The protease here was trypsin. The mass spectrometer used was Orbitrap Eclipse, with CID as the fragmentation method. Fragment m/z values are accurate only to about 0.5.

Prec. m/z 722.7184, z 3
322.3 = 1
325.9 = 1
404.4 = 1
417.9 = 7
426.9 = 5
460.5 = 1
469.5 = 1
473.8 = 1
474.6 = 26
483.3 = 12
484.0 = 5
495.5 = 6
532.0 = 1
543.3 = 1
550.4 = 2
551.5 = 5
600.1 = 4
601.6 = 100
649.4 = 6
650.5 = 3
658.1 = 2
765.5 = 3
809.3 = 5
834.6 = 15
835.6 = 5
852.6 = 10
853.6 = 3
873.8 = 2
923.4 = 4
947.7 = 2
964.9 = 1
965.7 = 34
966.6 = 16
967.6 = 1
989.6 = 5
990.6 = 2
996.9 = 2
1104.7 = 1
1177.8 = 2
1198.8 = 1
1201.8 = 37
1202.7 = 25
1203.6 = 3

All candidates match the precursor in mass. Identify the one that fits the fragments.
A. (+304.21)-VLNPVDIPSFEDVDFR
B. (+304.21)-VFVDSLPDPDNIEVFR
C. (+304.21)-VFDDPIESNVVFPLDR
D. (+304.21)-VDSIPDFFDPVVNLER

Answer: B

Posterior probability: 0.99
Interpreted peaks: y10^2+ (601.6), y10 (1201.8), b6 (965.7), b6-18^2+ (474.6), y10 iso1 (1202.7), b6 iso1 (966.6), b5-18 (834.6), b6^2+ (483.3), b5 (852.6), y8^2+ (495.5), b5^2+ (426.9), b5-18 iso1 (835.6), b12^2+ (809.3), y8 (989.6), b2 (551.5), b5 iso1 (853.6), b4 (765.5), y8 iso1 (990.6), b6-18 (947.7), b15^2+ (996.9), y4 (550.4), b8 (1177.8), y9 (1104.7), y2 (322.3)